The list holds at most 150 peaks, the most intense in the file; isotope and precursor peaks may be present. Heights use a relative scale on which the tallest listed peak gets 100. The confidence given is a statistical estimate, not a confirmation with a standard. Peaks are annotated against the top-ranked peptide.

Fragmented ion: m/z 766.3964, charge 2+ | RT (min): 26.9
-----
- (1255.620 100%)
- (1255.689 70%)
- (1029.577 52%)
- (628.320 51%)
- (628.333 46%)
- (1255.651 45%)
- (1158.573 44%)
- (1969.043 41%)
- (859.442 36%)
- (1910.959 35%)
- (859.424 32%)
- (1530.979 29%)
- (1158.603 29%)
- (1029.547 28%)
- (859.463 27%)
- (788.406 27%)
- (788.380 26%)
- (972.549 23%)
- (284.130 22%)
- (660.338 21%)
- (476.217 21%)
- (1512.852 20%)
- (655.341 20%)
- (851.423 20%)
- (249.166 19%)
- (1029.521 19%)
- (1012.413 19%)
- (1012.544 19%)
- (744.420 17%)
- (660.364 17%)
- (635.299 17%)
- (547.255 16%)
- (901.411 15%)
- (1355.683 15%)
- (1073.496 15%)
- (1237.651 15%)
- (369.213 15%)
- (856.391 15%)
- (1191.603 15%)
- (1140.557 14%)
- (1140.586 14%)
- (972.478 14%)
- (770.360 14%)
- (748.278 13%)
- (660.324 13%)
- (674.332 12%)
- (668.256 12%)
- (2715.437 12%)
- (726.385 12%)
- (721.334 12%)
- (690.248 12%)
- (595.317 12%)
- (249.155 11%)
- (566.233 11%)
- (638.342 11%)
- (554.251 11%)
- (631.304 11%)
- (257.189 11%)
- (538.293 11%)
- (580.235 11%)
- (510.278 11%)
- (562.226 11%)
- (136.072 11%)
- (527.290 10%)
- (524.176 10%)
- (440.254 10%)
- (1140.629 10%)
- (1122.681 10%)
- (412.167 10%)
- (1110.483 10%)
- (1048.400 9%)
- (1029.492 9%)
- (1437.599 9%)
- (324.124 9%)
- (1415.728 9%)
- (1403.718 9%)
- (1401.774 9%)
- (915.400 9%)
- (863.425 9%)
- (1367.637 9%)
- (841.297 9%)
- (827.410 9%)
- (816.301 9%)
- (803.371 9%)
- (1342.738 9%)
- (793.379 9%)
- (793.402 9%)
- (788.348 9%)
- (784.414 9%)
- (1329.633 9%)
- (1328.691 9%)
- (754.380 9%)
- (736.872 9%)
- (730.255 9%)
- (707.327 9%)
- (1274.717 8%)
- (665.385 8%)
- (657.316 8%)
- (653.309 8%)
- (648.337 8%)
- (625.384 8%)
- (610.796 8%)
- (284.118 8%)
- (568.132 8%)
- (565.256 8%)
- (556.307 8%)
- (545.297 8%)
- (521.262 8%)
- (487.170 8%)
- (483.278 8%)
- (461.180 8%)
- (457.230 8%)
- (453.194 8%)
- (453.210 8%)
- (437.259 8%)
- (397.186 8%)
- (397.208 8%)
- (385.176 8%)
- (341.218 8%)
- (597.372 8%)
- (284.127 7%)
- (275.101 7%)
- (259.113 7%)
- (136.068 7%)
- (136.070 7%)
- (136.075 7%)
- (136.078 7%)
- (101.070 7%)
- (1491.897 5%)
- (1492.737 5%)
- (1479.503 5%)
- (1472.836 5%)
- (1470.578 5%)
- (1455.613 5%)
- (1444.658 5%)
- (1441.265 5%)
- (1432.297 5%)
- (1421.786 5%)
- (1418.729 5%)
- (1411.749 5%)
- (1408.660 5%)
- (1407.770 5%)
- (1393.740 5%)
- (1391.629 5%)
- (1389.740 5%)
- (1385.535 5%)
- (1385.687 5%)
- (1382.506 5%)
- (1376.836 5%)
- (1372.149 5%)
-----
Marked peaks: 476.217 [y4]; 547.255 [y5]; 660.338 [y6]; 788.380 [y7]; 859.424 [y8]; 972.478 [y9]; 1029.521 [y10]; 1158.573 [y11]; 1255.620 [y12]; 628.320 [y12 2+]; 1418.729 [y13]; 744.420 [b7]; 770.360 [y7-H2O]; 1012.544 [y10-NH3]; 1140.557 [y11-H2O]; 1237.651 [y12-H2O]; 655.341 [b6-H2O]; 726.385 [b7-H2O]; 249.155 [a2]; 284.127 [PEG internal]; 397.208 [PEGL internal]; 101.070 [imm. Q]; 136.075 [imm. Y]
Proposed peptides:
  LYPEGLAQLARADD: firm, 99%
Formula: C67H106N18O23
Theoretical neutral mass: 1530.7678 Da
Share of listed intensity explained: 24%
Backbone bonds with an ion: 10 of 13
Protein match: V-type proton ATPase subunit d 1 (ATP6V0D1, P61421)
Position in protein: 247-260
Order not fixed by the main ion series: R11-D14

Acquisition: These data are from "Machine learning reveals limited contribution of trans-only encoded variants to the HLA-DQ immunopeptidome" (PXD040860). Taxonomy: Homo sapiens. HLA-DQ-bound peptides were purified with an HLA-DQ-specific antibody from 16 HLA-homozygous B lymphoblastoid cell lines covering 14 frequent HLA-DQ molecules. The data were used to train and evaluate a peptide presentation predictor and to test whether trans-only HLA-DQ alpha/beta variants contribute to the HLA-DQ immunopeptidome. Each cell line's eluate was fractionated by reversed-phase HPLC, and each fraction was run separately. Sample details: run type: fraction series; strain: IHW09075; material: HLA-homozygous B lymphoblastoid cells; medium: RPMI with 15% fetal bovine serum and sodium pyruvate; extract: HLA-DQ-bound peptides (SPVL3 antibody affinity eluate); fraction: RP-HPLC fraction 22. Digestion: none; peptides measured without protease treatment. Spectra were acquired on TripleTOF 5600.